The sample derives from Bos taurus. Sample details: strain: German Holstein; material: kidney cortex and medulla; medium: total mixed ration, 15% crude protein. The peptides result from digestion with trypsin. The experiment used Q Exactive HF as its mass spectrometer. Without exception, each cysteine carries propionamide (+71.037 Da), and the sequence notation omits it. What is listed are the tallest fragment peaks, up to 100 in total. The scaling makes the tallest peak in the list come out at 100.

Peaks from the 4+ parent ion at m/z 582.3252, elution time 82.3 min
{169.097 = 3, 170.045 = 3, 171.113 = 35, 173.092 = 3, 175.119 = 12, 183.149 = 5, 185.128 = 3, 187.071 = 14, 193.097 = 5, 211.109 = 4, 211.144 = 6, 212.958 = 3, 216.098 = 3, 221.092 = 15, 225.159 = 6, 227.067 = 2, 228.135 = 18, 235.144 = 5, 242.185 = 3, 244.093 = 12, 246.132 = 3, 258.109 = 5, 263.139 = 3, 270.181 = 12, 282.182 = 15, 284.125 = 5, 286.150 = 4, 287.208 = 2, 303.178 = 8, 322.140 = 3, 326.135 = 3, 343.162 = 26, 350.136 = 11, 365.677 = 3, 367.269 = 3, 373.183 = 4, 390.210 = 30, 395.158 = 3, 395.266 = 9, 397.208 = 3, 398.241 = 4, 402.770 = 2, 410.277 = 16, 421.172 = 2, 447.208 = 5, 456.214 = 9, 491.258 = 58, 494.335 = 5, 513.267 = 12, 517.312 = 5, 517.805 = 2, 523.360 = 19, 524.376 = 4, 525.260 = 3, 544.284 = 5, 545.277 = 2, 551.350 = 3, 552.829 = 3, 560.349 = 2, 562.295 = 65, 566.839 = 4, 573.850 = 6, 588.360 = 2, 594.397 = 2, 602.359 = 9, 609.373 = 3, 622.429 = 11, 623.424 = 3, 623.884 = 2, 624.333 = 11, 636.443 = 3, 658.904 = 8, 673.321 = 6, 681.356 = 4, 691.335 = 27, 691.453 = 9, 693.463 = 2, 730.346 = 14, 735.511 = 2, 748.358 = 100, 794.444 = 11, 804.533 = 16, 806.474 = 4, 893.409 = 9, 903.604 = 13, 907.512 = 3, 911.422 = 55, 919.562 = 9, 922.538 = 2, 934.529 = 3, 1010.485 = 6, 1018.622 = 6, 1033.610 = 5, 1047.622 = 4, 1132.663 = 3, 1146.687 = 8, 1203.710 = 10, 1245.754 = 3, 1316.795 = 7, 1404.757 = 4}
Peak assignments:
169.10 int(PA)
171.11 b2
173.09 int(AT)
175.12 y1
183.15 int(PL-CO)
185.13 int(AL)
187.07 int(GE)
193.10 int(YG-CO)
211.14 int(PL)
216.10 int(SQ)
221.09 int(YG)
228.14 int(VQ)
235.14 int(VY-CO)
242.19 a3
244.09 int(QD)
246.13 y4++
258.11 int(GEA)
263.14 int(VY)
270.18 b3
282.18 int(PAL)
284.13 int(DPA)
286.15 y2-NH3
303.18 y2
343.16 int(VQD)
350.14 int(YGE)
365.68 y7-H2O++
373.18 y3-NH3
390.21 y3
395.27 int(PLAL)
397.21 int(DPAL)
398.24 b4
410.28 int(PALK)
421.17 int(YGEA)
447.21 y8-H2O++
456.21 y8++
491.26 y4
494.34 int(PLALV)
513.27 b5
544.28 y5-H2O
562.30 y5
566.84 b11++
602.36 b12++
658.90 b13++
673.32 y6-H2O
681.36 b7
691.34 y6
730.35 y7-H2O
748.36 y7
794.44 b8
893.41 y8-H2O
907.51 y17++
911.42 y8
922.54 b9
1010.49 y9
1132.66 b11
1203.71 b12
1316.80 b13
1404.76 y13
Leading candidate: AVVQDPALKPLALVYGEATSQR
Conf.: 0.99
Modified residues: none
Explained intensity: 78%
Bonds covered: 18 of 21
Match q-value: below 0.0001
Precursor neutral mass: 2325.272 Da